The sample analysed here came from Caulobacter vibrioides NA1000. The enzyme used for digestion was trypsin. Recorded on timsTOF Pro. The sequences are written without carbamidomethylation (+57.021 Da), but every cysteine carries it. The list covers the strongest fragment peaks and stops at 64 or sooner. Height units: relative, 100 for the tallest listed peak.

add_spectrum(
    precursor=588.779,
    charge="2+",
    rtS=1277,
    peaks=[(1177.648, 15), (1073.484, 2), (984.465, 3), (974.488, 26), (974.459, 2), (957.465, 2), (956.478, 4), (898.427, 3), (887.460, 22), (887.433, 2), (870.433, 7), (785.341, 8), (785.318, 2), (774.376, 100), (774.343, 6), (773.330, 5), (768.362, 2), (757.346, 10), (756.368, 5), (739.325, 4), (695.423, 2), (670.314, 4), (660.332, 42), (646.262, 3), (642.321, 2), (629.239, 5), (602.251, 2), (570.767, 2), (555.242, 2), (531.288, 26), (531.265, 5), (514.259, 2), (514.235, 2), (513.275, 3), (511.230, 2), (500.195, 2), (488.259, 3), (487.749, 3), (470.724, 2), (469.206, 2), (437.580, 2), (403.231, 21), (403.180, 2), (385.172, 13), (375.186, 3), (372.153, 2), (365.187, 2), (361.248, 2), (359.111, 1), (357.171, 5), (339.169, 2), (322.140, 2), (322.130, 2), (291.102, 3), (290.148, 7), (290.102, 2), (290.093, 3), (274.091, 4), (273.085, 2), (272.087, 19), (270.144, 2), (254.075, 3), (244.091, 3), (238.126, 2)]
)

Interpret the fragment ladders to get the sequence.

The precursor has m/z 588.779 and charge 2+, which gives a neutral mass of 1175.543 Da.

y series, C-terminal residue first, counted from water plus a proton (19.018):
y2 290.148: +271.130 = a gap that fits D + R (order open)
y3 403.231: +113.083 = L/I
y4 531.288: +128.057 = Q
y5 660.332: +129.044 = E
y6 774.376: +114.044 = N
y7 887.460: +113.084 = L/I
y8 974.488: +87.028 = S
Intact peptide (MH+) less the final y ion: 202.06 = a gap that fits A + M, or D + S (order open)

b ladder as read from the N-terminus, with a proton (1.007) as the base:
b 290.102: +289.095 = an unread stretch
b 403.180: +113.078 = L/I
b 646.262: +243.082 = a gap that fits D + Q, or E + N, or G + W (order open)

So far the sequence reads (202.06 Da)SLNEQL(271.130 Da), with masses in place of the unread parts. L is written for L/I.

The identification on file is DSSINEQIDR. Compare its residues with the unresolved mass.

202.06 Da is DS, whose residues add up to 202.059.
271.130 Da is DR, whose residues add up to 271.128.
Whole peptide: calculated 1175.542 Da, measured 1175.543.

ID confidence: 99%
Peak annotations: int NE 244.091 | b3-H2O 272.087 | b3 290.102 | y2 290.148 | int NEQ 372.153 | a4 375.186 | b4-H2O 385.172 | b4 403.180 | y3 403.231 | y8++ 487.749 | b5-NH3 500.195 | y4-H2O 513.275 | y4-NH3 514.259 | y9++ 531.265 | y4 531.288 | b6-NH3 629.239 | y5-H2O 642.321 | b6 646.262 | y5 660.332 | y6-H2O 756.368 | y6-NH3 757.346 | y6 774.376 | y7-NH3 870.433 | y7 887.460 | y8-H2O 956.478 | y8-NH3 957.465 | y8 974.488